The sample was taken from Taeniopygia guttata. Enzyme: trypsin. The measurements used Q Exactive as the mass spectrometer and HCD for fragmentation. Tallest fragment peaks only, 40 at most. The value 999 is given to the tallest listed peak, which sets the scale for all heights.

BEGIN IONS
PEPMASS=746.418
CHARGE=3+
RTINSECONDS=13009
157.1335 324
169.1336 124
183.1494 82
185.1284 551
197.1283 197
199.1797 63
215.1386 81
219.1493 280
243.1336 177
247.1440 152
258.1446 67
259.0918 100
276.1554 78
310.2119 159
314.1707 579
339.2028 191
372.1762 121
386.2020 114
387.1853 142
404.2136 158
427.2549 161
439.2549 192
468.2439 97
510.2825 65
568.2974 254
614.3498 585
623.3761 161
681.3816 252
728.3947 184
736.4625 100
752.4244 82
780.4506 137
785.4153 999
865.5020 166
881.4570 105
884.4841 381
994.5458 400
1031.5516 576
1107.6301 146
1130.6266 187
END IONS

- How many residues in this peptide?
  20 residues.

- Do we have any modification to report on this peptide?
  Modifications to report: none.

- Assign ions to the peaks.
  y2+ +EK at 276.1554, y3+ +Q at 404.2136, y5+ +PL at 614.3498, y6+ +N at 728.3947, y7+ +G at 785.4153, y8+ +V at 884.4841, y9+ +F at 1031.5516, y10+ +V at 1130.6266, b2+ +LA at 185.1284, b3+ +E at 314.1707, b4+ +L at 427.2549, b6+ +PV at 623.3761, b7+ +L at 736.4625, b8+ +E at 865.5020, b9+ +E at 994.5458, b10+ +L at 1107.6301, y2-H2O+ at 258.1446, y3-H2O+ at 386.2020, y3-NH3+ at 387.1853, a2+ at 157.1335, int. PV-CO at 169.1336, int. PV at 197.1283, int. EL-CO at 215.1386, int. VF-CO at 219.1493, int. EL at 243.1336, int. VF at 247.1440, int. EE at 259.0918, int. LPV at 310.2119, int. PLQ at 339.2028, int. LEE at 372.1762, int. ELPV at 439.2549, int. PLQE at 468.2439, int. PVLEE at 568.2974, int. PVLEEL at 681.3816

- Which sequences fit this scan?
  LAELPVLEELVFVGNPLQEK 99%